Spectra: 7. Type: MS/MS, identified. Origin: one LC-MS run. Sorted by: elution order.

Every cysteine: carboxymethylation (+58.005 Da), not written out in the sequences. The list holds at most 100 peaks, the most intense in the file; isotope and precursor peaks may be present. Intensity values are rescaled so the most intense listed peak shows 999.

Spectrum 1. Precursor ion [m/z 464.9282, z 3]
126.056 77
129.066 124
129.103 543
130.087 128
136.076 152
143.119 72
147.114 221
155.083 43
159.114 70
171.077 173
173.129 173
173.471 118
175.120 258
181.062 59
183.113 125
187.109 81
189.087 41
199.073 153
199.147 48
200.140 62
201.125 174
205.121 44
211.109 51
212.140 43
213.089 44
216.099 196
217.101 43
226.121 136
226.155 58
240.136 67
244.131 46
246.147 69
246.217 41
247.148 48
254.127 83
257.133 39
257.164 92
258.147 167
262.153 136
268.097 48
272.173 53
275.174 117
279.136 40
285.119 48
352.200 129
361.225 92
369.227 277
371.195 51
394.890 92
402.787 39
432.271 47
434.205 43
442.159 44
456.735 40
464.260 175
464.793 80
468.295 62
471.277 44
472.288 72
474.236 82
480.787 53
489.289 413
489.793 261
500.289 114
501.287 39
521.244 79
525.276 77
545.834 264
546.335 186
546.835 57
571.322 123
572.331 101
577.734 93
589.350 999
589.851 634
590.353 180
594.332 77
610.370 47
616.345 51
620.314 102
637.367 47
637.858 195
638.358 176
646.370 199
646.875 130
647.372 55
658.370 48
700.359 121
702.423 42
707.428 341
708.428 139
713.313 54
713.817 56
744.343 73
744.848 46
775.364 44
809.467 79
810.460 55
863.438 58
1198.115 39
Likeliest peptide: TNSLNRPGALPPR (99%)
Calculated mass: 1391.7633 Da | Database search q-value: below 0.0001
Marked peaks: 589.350 is y11^2, 589.851 is y11^2 isotope, 489.289 is y9^2, 707.428 is y7, 369.227 is y3, 545.834 is y10^2, 489.793 is y9^2 isotope, 175.120 is y1, 646.370 is y12^2, 216.099 is b2, 637.858 is y12-NH3^2, 546.335 is y10^2 isotope, 590.353 is y11^2 2nd isotope, 638.358 is y12-NH3^2 isotope, 199.073 is b2-NH3, 708.428 is y7 isotope, 226.121 is internal PGA, 646.875 is y12^2 isotope, 352.200 is y3-NH3, 546.835 is y10^2 2nd isotope, 647.372 is y12^2 2nd isotope, 272.173 is y2, 285.119 is b3-H2O, 610.370 is y6, 432.271 is y8^2, 637.367 is y12-H2O^2, 217.101 is b2 isotope

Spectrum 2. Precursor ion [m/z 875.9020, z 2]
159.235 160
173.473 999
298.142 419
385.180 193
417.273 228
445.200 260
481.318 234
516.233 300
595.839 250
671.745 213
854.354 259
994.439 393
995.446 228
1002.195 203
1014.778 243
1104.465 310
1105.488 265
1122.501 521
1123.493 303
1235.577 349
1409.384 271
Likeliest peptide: DTVEAIQEEETSSQGK (90%)
Calculated mass: 1749.7905 Da | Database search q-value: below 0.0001
Marked peaks: 1122.501 is y10, 298.142 is b3-H2O, 994.439 is y9, 1235.577 is y11, 516.233 is b5, 1105.488 is y10-NH3, 445.200 is b4, 995.446 is y9 isotope

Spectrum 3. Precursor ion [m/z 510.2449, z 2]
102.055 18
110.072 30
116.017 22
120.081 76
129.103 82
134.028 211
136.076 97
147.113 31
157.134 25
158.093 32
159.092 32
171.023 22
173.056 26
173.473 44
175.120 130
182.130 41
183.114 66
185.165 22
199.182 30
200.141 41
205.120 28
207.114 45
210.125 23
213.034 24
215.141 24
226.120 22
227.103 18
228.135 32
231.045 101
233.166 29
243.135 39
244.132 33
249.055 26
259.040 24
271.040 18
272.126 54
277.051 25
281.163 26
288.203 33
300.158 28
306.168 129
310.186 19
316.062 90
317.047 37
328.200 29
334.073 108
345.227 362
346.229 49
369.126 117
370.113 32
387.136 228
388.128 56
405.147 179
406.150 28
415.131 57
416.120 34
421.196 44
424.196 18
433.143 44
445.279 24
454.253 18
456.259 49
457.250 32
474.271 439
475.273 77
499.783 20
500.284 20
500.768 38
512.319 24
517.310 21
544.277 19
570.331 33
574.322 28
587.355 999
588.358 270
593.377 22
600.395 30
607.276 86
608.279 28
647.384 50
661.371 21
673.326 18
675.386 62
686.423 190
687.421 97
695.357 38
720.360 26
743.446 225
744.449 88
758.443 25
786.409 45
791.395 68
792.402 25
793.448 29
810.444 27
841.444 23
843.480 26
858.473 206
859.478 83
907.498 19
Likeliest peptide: CSPSQPSKK (90%)
Calculated mass: 1018.4753 Da | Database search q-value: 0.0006
Marked peaks: 587.355 is y5, 588.358 is y5 isotope, 134.028 is a1, 858.473 is y8, 405.147 is a4, 231.045 is b2-H2O, 859.478 is y8 isotope, 129.103 is y1-H2O, 415.131 is b4-H2O, 272.126 is internal SPS, 433.143 is b4, 570.331 is y5-NH3, 147.113 is y1, 406.150 is a4 isotope, 249.055 is b2, 841.444 is y8-NH3

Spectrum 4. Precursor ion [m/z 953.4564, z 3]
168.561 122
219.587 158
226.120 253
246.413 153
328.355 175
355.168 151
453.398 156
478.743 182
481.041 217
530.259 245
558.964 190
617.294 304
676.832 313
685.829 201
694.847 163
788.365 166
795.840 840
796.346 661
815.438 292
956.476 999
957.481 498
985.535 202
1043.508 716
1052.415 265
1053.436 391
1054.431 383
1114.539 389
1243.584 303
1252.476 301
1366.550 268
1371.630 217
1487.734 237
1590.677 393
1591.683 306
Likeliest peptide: TSEAGPDKETASTLVQEASPELSPEER (90%)
Calculated mass: 2857.3465 Da | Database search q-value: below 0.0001
Marked peaks: 956.476 is y8, 1043.508 is y9, 957.481 is y8 isotope, 1114.539 is y10, 617.294 is y5, 1243.584 is y11, 226.120 is internal AGP, 530.259 is y4, 1487.734 is b15, 1371.630 is y12, 685.829 is b14-H2O^2, 478.743 is y8^2, 694.847 is b14^2

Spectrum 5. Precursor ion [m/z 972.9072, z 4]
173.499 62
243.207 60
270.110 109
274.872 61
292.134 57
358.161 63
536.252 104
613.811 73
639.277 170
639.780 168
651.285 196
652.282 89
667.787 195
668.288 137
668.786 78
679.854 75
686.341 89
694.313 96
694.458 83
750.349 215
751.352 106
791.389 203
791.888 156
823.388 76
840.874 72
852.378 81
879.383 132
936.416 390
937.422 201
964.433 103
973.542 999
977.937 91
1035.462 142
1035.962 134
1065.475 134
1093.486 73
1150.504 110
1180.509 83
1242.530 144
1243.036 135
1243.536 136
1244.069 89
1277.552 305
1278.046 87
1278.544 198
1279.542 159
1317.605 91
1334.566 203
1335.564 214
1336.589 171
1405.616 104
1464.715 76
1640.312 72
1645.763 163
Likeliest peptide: KVDVDEYDENKFVDEEDGGDGQAGPDEGEVDSCLR (90%)
Calculated mass: 3887.6076 Da | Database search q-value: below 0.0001
Marked peaks: 936.416 is y8, 1277.552 is y11, 750.349 is y6, 1335.564 is y12 isotope, 791.389 is b13^2, 1334.566 is y12, 937.422 is y8 isotope, 651.285 is y5, 667.787 is y12^2, 639.277 is y11^2, 639.780 is y11^2 isotope, 791.888 is b13^2 isotope, 1242.530 is b22^2, 1035.462 is b17^2, 668.288 is y12^2 isotope, 1243.536 is b22^2 2nd isotope, 1243.036 is b22^2 isotope, 1035.962 is b17^2 isotope, 1065.475 is y9, 879.383 is y7, 270.110 is internal GPD, 751.352 is y6 isotope, 1405.616 is y13, 536.252 is y4, 964.433 is b8, 694.313 is y13-H2O^2, 1317.605 is b11-H2O, 977.937 is b16^2, 686.341 is b6, 1180.509 is y10, 852.378 is b23^3, 668.786 is y12^2 2nd isotope, 1093.486 is b9

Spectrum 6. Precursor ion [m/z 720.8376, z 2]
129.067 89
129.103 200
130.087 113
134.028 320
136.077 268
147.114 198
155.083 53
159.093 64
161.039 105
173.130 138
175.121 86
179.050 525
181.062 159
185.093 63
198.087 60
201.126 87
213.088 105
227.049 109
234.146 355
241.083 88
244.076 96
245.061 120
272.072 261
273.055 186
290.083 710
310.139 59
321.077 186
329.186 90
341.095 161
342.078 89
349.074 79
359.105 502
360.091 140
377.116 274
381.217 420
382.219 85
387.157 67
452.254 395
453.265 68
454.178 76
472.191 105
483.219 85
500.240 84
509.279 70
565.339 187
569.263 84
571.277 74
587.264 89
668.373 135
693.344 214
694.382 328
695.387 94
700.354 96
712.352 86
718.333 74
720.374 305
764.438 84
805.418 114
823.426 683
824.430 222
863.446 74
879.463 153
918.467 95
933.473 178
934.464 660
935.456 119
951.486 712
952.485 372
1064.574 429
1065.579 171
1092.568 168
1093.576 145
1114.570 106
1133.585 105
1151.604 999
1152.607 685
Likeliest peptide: CQSLQEELAFSK (99%)
Calculated mass: 1439.6602 Da | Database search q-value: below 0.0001
Marked peaks: 1151.604 is y10, 951.486 is y8, 290.083 is b2, 1152.607 is y10 isotope, 823.426 is y7, 934.464 is y8-NH3, 359.105 is b3-H2O, 1064.574 is y9, 381.217 is y3, 452.254 is y4, 952.485 is y8 isotope, 234.146 is y2, 694.382 is y6, 134.028 is a1, 377.116 is b3, 272.072 is b2-H2O, 824.430 is y7 isotope, 129.103 is y1-H2O, 147.114 is y1, 565.339 is y5, 273.055 is b2-NH3, 933.473 is y8-H2O, 1065.579 is y9 isotope, 360.091 is b3-NH3, 173.130 is internal SL-CO, 805.418 is y7-H2O, 130.087 is y1-NH3, 472.191 is b4-H2O, 1133.585 is y10-H2O, 695.387 is y6 isotope, 329.186 is internal QSL, 201.126 is internal SL, 382.219 is y3 isotope, 500.240 is internal LQEE, 387.157 is internal QEE

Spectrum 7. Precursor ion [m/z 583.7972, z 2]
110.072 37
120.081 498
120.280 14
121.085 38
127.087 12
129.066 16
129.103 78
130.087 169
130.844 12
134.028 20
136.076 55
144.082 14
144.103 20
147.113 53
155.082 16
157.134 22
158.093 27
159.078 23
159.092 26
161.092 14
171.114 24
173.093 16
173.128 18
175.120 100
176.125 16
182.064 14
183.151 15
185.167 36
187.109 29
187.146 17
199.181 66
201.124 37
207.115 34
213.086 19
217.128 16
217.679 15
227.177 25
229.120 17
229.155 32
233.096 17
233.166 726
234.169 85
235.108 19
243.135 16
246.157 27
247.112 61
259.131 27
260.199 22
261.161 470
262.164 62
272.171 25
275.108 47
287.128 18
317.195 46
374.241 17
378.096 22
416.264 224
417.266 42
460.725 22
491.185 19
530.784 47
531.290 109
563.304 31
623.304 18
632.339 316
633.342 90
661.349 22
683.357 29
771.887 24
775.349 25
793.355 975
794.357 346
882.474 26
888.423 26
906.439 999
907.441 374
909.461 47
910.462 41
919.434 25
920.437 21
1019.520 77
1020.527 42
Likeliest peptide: FLICTDVAAR (99%)
Calculated mass: 1165.5801 Da | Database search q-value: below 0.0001
Marked peaks: 906.439 is y8, 793.355 is y7, 233.166 is a2, 120.081 is immonium F, 261.161 is b2, 907.441 is y8 isotope, 794.357 is y7 isotope, 632.339 is y6, 416.264 is y4, 531.290 is y5, 175.120 is y1, 633.342 is y6 isotope, 234.169 is a2 isotope, 1019.520 is y9, 199.181 is internal LI-CO, 262.164 is b2 isotope, 247.112 is internal IC-CO, 275.108 is internal IC, 317.195 is y3, 417.266 is y4 isotope, 1020.527 is y9 isotope, 121.085 is immonium F isotope, 158.093 is y1-NH3, 246.157 is y2, 888.423 is y8-H2O, 775.349 is y7-H2O, 227.177 is internal LI, 171.114 is internal VA, 378.096 is internal CTD, 491.185 is internal ICTD, 176.125 is y1 isotope

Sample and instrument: The analysed material came from Mus musculus. Sample details: material: CD4+ T cells. Cleaved with trypsin. For these measurements the instrument was Orbitrap Fusion.